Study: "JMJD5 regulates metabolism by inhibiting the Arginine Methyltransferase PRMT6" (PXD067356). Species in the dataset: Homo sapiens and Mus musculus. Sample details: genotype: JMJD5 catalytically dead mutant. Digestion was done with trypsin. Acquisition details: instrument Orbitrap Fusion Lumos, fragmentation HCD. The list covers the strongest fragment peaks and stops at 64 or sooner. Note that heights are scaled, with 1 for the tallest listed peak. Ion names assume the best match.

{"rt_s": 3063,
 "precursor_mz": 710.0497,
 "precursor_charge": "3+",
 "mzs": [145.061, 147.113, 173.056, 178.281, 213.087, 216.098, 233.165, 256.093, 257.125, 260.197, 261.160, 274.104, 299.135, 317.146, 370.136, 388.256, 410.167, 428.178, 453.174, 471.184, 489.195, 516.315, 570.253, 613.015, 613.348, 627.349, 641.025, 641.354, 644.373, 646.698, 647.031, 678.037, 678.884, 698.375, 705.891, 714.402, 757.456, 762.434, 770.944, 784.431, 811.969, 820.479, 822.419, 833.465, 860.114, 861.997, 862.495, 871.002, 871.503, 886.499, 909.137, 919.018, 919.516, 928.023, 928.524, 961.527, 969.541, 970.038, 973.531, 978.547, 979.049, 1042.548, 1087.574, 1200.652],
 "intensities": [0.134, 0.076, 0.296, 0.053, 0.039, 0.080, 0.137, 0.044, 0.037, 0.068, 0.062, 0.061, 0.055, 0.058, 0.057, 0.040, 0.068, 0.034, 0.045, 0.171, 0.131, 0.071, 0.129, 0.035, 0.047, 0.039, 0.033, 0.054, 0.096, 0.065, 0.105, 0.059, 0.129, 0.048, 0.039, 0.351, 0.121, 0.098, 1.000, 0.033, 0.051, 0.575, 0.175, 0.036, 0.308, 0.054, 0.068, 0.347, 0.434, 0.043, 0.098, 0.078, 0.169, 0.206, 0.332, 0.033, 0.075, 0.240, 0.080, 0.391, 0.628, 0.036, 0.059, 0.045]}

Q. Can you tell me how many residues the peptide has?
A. Number of residues: 18.

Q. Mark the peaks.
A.
y13^2 770.944
y17^2 13C 979.049
y14^2 820.479
y15^2 13C 871.503
y17^2 978.547
y12^2 714.402
y15^2 871.002
y16^2 13C 928.524
b1 173.056
y17-NH3^2 970.038
y16^2 928.023
b4-H2O 471.184
y16-NH3^2 919.516
a1 145.061
b4 489.195
b5-H2O 570.253
y11^2 678.884
y6 757.456
y13-NH3^2 762.434
y5 644.373
y8 973.531
internal-TN 216.098
y16-H2O^2 919.018
y1 147.113
y17-H2O^2 969.541
y4 516.315
y15-NH3^2 862.495
y2 260.197
b2 274.104
y9 1087.574
internal-TNT 317.146
b3-H2O 370.136
internal-TNT-H2O 299.135
y15-H2O^2 861.997
y14-NH3^2 811.969
y10 1200.652
b2-H2O 256.093
y7 886.499
y3 388.256
y12-NH3^2 705.891
y5-NH3 627.349
internal-QQ 257.125

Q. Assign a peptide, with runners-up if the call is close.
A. {"[+43.0058]-ETNTVLARLNSELQQQLK": "90%"}

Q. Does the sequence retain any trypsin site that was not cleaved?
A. Uncut after R8; total 1.

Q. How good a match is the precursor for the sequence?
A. The mass error is -0.5 ppm, as the calculated m/z is 710.0501.

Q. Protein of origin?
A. RalBP1-associated Eps domain-containing protein 1 (REPS1, Q96D71, Homo sapiens), residues 757 to 774; it is shared, with other genes numbering 1.